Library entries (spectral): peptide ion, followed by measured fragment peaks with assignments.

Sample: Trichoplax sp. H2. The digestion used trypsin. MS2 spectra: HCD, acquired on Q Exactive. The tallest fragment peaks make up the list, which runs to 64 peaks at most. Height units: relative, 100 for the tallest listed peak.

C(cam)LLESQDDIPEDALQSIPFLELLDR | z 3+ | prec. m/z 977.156
136.075	14	?
147.111	9	?
171.111	8	?
175.118	22	y1
181.096	19	?
198.086	9	?
199.106	14	?
201.122	5	?
216.097	9	?
217.133	4	?
226.081	13	?
227.065	14	?
227.101	32	?
234.142	27	?
243.133	4	?
244.091	78	?
245.128	9	?
246.125	8	a2
249.122	4	?
261.971	13	?
274.120	11	b2
277.116	4	?
280.164	12	int. SIP-H2O
298.172	15	int. SIP
311.169	8	?
326.169	39	int. DIP
342.127	39	int. PED
349.170	23	?
387.203	13	b3
391.158	20	?
413.161	21	int. PEDA
448.237	20	?
461.237	4	?
489.235	20	?
498.255	3	?
501.781	7	y8++
516.244	7	b4
516.312	4	y4
526.244	9	int. PEDAL
560.313	7	?
574.283	10	?
577.281	17	?
588.301	14	?
636.291	3	?
653.287	3	?
654.307	9	int. PEDALQ
690.360	10	?
716.320	9	?
723.325	9	?
758.435	3	y6
805.389	21	?
876.426	34	?
879.382	8	?
961.394	10	b8
975.496	28	?
1002.556	100	y8
1056.463	5	b9-H2O
1074.473	21	b9
1115.646	4	y9
1202.668	20	y10
1330.723	11	y11
1378.495	8	?
1654.615	5	?
1951.742	4	?
ID confidence: 99%

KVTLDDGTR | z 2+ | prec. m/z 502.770
70.066	5	?
72.081	9	imm(V)
73.047	1	?
74.061	2	imm(T)
84.045	3	?
84.076	1	?
84.081	69	imm(K-NH3)
84.087	1	?
85.065	1	?
86.097	6	imm(L/I)
86.375	2	?
87.056	1	?
96.752	1	?
96.759	4	?
101.108	7	a1
102.092	2	?
110.071	1	?
129.102	100	?
130.086	4	?
136.076	5	?
147.112	6	?
149.045	6	?
158.092	1	y1-NH3
175.119	6	y1
183.149	12	?
185.128	3	?
187.144	2	?
200.175	3	a2
210.160	4	b2-H2O
211.144	3	b2-NH3
221.084	1	?
228.170	7	b2
272.171	5	?
281.051	10	?
299.061	12	?
326.964	1	?
329.217	1	b3
333.187	18	y3
344.975	3	?
359.028	1	?
415.037	5	?
446.696	1	?
448.214	10	y4
470.781	8	?
493.767	3	precursor-H2O++
494.259	6	precursor-NH3++
563.240	8	y5
676.325	9	y6
732.326	1	?
733.341	1	?
759.366	2	y7-H2O
777.372	37	y7
830.440	1	?
876.439	12	y8
ID confidence: 99%